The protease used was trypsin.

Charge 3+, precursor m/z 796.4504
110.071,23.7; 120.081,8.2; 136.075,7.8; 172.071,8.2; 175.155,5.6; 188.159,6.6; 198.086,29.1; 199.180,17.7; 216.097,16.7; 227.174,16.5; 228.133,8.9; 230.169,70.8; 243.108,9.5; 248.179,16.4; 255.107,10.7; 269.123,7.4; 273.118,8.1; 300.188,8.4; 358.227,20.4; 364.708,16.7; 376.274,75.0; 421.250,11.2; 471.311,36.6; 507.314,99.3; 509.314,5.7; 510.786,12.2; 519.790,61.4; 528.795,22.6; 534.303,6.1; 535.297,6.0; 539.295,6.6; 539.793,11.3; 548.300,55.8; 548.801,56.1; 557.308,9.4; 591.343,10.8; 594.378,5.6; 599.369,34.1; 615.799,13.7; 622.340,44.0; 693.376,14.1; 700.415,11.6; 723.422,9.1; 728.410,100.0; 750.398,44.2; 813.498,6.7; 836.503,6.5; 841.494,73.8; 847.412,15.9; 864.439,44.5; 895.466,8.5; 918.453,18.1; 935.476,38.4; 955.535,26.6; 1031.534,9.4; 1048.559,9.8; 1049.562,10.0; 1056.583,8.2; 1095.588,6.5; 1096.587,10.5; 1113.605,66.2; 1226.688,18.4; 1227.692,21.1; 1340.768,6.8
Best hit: [TMT6plex]-QIQEINTGILIANGADMK[TMT6plex] (confident, 99%)
Chemical formula: C98[13C]8H181N25[15N]2O32S
Monoisotopic mass: 2386.3296 Da
Error: -0.1 ppm
Intensity explained: 71%
Bonds covered: 17 of 17
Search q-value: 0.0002
Observed mass: 2386.329 Da
Residues the ladder does not order: none
Peak assignments:
internal-NG: 172.071
internal-NT-18: 198.086
internal-IL-28: 199.180
internal-NT: 216.097
internal-IL: 227.174
internal-IN: 228.133
cleaved tag: 230.169
internal-ANG: 243.108
internal-NTG-18: 255.107
internal-NTG: 273.118
b1: 358.227
y1: 376.274
b2: 471.311
y2: 507.314
b3: 599.369
y3: 622.340
y4: 693.376
a4: 700.415
b4: 728.410
y5: 750.398
a5: 813.498
b5: 841.494
y6-17: 847.412
y6: 864.439
y7-17: 918.453
y7: 935.476
b6: 955.535
y8-17: 1031.534
y8: 1048.559
y8 isotope: 1049.562
b7: 1056.583
b8-18: 1095.588
b8-17: 1096.587
b8: 1113.605
b9: 1226.688
b9 isotope: 1227.692